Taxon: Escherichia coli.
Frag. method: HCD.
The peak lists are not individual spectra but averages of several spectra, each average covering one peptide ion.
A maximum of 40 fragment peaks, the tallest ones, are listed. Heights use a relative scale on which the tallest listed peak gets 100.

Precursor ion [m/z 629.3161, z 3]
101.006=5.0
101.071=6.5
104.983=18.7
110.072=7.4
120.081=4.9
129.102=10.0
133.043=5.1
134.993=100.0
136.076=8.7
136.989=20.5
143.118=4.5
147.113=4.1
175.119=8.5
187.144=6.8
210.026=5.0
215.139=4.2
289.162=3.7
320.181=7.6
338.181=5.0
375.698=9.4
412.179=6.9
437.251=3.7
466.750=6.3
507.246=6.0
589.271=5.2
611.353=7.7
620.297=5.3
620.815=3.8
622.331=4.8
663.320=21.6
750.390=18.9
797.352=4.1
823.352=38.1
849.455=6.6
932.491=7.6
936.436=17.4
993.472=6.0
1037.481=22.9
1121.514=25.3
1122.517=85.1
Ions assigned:
m/z 101.071: imm(Q)
m/z 110.072: imm(H)
m/z 133.043: imm(C(cam))
m/z 175.119: y1
m/z 289.162: y2
m/z 338.181: b3
m/z 375.698: b7++
m/z 412.179: y6++
m/z 437.251: b4
m/z 466.750: b9-H2O++
m/z 589.271: y4-NH3
m/z 622.331: b6
m/z 663.320: y5
m/z 750.390: b7
m/z 823.352: y6
m/z 849.455: b8
m/z 932.491: b9-H2O
m/z 936.436: y7
m/z 1037.481: y8
Potential peptides:
1. LSHVGQQVTLC(cam)GW(diox)VNR | 99%
Modified residues: carbamidomethylation on C11 and dioxidation on W13
Calculated mass: 1884.9265 Da
Bond coverage: 10 of 15
From protein: Aspartate--tRNA ligase (aspS, P21889)
Residues: 11-26
Protein's organism: Escherichia coli
Order not fixed by the main ion series: L1-H3, G5-Q6, G12-V14